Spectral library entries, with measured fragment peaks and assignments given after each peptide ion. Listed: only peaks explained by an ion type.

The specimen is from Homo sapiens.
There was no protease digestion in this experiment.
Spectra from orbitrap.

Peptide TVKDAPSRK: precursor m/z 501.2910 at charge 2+
70.066 1 immonium P
74.061 6 a1
84.082 8 immonium K-NH3
101.108 1 immonium K
129.102 57 y1-H2O
147.113 1 y1
173.129 78 a2
185.092 8 internal PS
201.123 19 b2
315.168 1 internal KDA
392.717 7 y7-NH3++
444.251 2 b4
487.291 10 y4
492.282 2 p-H2O++
558.338 32 y5
656.328 2 y6-NH3
673.363 53 y6
801.462 100 y7
Confidence: probable

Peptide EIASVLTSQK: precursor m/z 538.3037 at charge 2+
84.045 8 immonium E-H2O
84.082 7 immonium K-NH3
86.097 52 immonium L/I
101.072 6 immonium Q
102.056 10 a1
130.087 5 y1-NH3
147.113 10 y1
159.077 8 internal AS
159.113 10 internal SV-CO
187.108 11 internal SV
215.139 100 a2
225.124 15 b2-H2O
243.134 22 b2
258.145 11 y2-NH3
275.172 7 y2
296.161 14 b3-H2O
362.206 24 y3
383.190 12 b4-H2O
463.252 50 y4
558.327 6 y5-H2O
576.336 76 y5
675.405 32 y6
762.437 52 y7
816.454 6 y8-NH3
833.472 88 y8
Confidence: secure